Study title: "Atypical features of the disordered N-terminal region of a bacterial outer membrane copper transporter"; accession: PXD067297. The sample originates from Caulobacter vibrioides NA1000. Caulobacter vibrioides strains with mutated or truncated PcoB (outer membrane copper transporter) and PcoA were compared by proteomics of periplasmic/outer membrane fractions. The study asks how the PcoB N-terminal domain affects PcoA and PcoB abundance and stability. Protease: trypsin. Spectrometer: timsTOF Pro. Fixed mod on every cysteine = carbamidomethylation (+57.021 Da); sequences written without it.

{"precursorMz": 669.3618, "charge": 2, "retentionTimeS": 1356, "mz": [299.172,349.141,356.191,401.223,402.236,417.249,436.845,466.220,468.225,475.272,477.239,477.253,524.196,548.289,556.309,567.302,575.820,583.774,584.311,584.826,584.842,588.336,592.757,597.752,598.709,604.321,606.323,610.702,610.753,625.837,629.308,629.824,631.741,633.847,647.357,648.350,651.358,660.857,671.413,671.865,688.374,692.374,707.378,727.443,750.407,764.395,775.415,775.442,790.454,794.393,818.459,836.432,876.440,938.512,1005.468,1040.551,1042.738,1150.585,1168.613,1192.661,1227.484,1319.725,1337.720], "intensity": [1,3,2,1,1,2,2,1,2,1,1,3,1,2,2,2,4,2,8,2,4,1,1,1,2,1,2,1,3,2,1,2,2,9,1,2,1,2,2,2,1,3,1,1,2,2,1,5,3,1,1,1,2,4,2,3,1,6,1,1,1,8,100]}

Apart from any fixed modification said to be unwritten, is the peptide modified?
No, nothing to report.

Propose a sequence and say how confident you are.
AVQTYKVAGSWK, probability 0.99

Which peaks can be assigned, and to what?
299.172: b3
477.239: y4
548.289: y5
584.311: y10++
633.847: y11++
647.357: y6
660.857: p-NH3++
775.442: y7
790.454: b7
938.512: y8
1150.585: y10-NH3
1337.720: p

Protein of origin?
TonB-dependent receptor (CCNA_02910, A0A0H3CBS1), residues 624 to 635.

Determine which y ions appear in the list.
y4, y5, y6, y7, y8, y10 and y11.

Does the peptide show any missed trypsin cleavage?
1 left uncut: after K6.